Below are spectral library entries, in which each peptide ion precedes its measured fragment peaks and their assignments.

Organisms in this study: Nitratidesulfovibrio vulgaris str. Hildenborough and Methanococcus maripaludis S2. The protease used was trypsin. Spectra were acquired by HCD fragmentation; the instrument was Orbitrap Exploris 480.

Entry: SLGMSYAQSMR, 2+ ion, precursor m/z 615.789
[101.072,0.024] Imm-Q
[104.054,0.037] Imm-M
[113.072,0.025]
[120.081,0.170]
[129.103,0.036]
[130.087,0.023]
[136.076,1.000] Imm-Y
[147.114,0.028]
[169.099,0.020]
[173.129,0.377] a2+
[175.120,0.162] y1+
[185.093,0.053]
[187.108,0.303]
[189.071,0.019]
[201.124,0.125] b2+
[203.104,0.019]
[207.114,0.044]
[215.104,0.099]
[226.121,0.026]
[235.109,0.027]
[237.125,0.033]
[245.078,0.034]
[247.109,0.057]
[249.163,0.019]
[254.116,0.019]
[258.146,0.200] b3+
[262.123,0.064]
[265.121,0.073]
[276.100,0.020] internal GMS
[283.145,0.068]
[311.140,0.021]
[312.180,0.085]
[313.187,0.040]
[318.145,0.028]
[333.161,0.021]
[336.157,0.036]
[356.709,0.043]
[362.171,0.033]
[373.138,0.021]
[382.187,0.040]
[388.259,0.024]
[389.181,0.172]
[393.199,0.035]
[398.228,0.025]
[399.212,0.440]
[399.275,0.031]
[407.236,0.081]
[417.178,0.175]
[436.762,0.066]
[444.181,0.032]
[472.224,0.020]
[479.760,0.032]
[480.256,0.025]
[488.763,0.070]
[493.304,0.053]
[495.271,0.025]
[500.212,0.115]
[512.200,0.026]
[512.296,0.582]
[515.277,0.024]
[518.227,0.205]
[521.252,0.065] y4+
[524.280,0.027]
[524.789,0.023]
[536.200,0.021]
[557.240,0.036]
[557.821,0.030]
[583.253,0.198]
[590.259,0.030]
[592.290,0.146] y5+
[597.300,0.067]
[598.356,0.031]
[601.264,0.180]
[606.315,0.115]
[607.329,0.027]
[611.367,0.441]
[619.277,0.024]
[694.409,0.028]
[695.389,0.022]
[700.335,0.094]
[705.289,0.115]
[712.412,0.729]
[712.573,0.023]
[755.352,0.166] y6+
[777.445,0.048]
[795.452,0.053]
[813.462,0.735]
[842.388,0.393] y7+
[855.489,0.019]
[868.357,0.137]
[869.350,0.063]
[872.516,0.037]
[953.412,0.021]
[973.428,0.062] y8+
[976.535,0.057]
[1012.438,0.019] y9-H2O+
[1015.422,0.118]
[1016.403,0.068]
[1017.422,0.018]
[1030.448,0.493] y9+
ID confidence: high

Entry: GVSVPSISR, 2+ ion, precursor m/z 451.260
[129.102,0.271] a2+
[157.098,0.124] b2+
[159.113,0.070] internal VS-CO
[175.119,0.021] y1+
[185.092,0.010] internal PS
[187.109,0.017] internal VS
[199.109,0.014]
[226.119,0.201] b3-H2O+
[244.130,0.129] b3+
[245.130,0.013]
[280.164,0.198] y5++
[297.193,0.058]
[307.177,0.014]
[315.204,0.023]
[325.188,0.080] b4-H2O+
[375.236,0.015] y3+
[442.251,0.011] precursor-H2O++
[462.266,0.048] y4+
[541.309,0.028] y5-H2O+
[542.296,0.047] y5-NH3+
[559.321,1.000] y5+
[658.389,0.053] y6+
[745.422,0.357] y7+
ID confidence: high

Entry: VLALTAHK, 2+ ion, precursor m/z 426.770
[110.072,0.303] Imm-H
[114.092,0.023]
[120.081,0.053]
[129.103,0.262] y1-H2O+
[130.087,0.119] y1-NH3+
[136.076,0.264]
[141.103,0.052]
[147.113,0.224] y1+
[157.097,0.030]
[157.135,0.064]
[159.114,0.227]
[166.062,0.024]
[171.077,0.030]
[175.122,0.136]
[185.130,0.064]
[185.166,0.743] a2+
[187.109,0.169]
[189.088,0.025]
[200.140,0.028]
[204.135,0.033]
[205.097,0.033]
[209.104,0.035]
[213.161,0.358] b2+
[215.140,0.049]
[217.083,0.028]
[235.120,0.053]
[249.161,0.090]
[251.103,0.036]
[251.164,0.023]
[252.109,0.071]
[266.162,0.042] y2-H2O+
[270.147,0.034]
[277.160,0.030]
[280.152,0.032]
[284.168,0.132]
[284.205,0.032]
[286.149,0.032]
[303.181,0.048]
[310.179,0.045]
[311.180,0.215]
[316.176,0.022]
[324.662,0.042]
[332.199,0.025]
[341.193,0.053]
[343.211,0.028]
[355.210,0.082] y3+
[355.698,0.046]
[357.695,0.047]
[359.174,0.096]
[359.670,0.027]
[367.176,0.028]
[369.717,0.023]
[377.145,0.025]
[377.195,0.050]
[377.238,0.058] y7++
[382.198,0.024]
[387.188,0.028]
[395.169,0.035]
[409.182,0.031]
[416.199,0.022]
[433.226,0.026]
[446.249,0.023]
[447.219,0.022]
[448.235,0.202]
[450.248,0.375]
[455.252,0.026]
[456.261,0.173] y4+
[466.277,0.093]
[490.281,0.036]
[494.274,0.107]
[501.316,0.041]
[512.283,0.043]
[547.297,0.040]
[548.307,0.075]
[558.257,0.039]
[559.303,0.038]
[565.275,0.253]
[569.343,0.215] y5+
[576.265,0.143]
[583.804,0.040]
[604.344,0.025]
[608.331,0.022]
[609.329,0.032]
[610.326,0.063]
[611.306,0.046]
[622.371,0.088] y6-H2O+
[623.338,0.029]
[640.381,1.000] y6+
[648.341,0.047]
[649.356,0.147]
[666.323,0.634]
[689.351,0.074]
[706.375,0.024]
[717.334,0.239]
[735.343,0.059]
[739.388,0.026]
[753.340,0.782]
[754.505,0.028]
[763.376,0.059]
[772.433,0.251]
ID confidence: high